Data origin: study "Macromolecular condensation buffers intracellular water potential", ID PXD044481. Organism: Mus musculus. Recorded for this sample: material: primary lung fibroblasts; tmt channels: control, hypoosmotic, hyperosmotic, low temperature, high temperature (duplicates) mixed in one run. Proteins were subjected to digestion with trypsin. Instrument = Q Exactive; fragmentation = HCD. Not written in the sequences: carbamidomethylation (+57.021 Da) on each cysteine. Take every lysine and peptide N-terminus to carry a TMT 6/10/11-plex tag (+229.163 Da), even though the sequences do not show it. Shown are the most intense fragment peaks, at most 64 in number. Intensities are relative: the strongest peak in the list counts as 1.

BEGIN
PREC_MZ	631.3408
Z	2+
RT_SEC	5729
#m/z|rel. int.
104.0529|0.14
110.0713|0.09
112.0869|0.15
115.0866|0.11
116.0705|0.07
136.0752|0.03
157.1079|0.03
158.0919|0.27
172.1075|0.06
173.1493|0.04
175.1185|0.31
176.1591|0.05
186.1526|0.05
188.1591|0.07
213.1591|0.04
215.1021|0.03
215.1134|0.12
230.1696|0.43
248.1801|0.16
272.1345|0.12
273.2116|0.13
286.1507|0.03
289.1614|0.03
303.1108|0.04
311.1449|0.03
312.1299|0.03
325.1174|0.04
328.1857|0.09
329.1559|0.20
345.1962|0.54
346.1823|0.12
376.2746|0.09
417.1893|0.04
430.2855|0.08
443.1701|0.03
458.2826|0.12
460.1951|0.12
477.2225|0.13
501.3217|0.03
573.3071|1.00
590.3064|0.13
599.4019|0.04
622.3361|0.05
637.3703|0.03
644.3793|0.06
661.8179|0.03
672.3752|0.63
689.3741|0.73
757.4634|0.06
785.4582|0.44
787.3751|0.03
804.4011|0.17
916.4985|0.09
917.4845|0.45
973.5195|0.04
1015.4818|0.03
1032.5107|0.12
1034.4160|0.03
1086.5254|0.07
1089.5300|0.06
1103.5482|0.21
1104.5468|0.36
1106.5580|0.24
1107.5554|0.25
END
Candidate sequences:
* DIDVIMGGGR [near certain]
Chemical formula: C50[13C]4H93N14[15N]O17S
Intensity explained: 73%
Bond coverage: 8 of 9
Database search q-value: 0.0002
Marked peaks: 573.3071 = b3 | 689.3741 = y7 | 672.3752 = b4 | 345.1962 = b1 | 917.4845 = y9 | 785.4582 = b5 | 230.1696 = whole tag | 175.1185 = y1 | 158.0919 = y1-NH3 | 329.1559 = y4-NH3 | 804.4011 = y8 | 112.0869 = immonium R-NH3 | 104.0529 = immonium M | 590.3064 = y6 | 477.2225 = y5 | 346.1823 = y4 | 460.1951 = y5-NH3 | 215.1134 = y2-NH3 | 458.2826 = b2 | 272.1345 = y3-NH3 | 916.4985 = b6 | 328.1857 = int. IDV | 430.2855 = a2 | 757.4634 = a5 | 644.3793 = a4 | 622.3361 = parent-H2O²⁺ | 973.5195 = b7 | 303.1108 = int. MGGG | 213.1591 = int. VI | 289.1614 = y3 | 157.1079 = y1-H2O | 787.3751 = y8-NH3 | 215.1021 = int. DV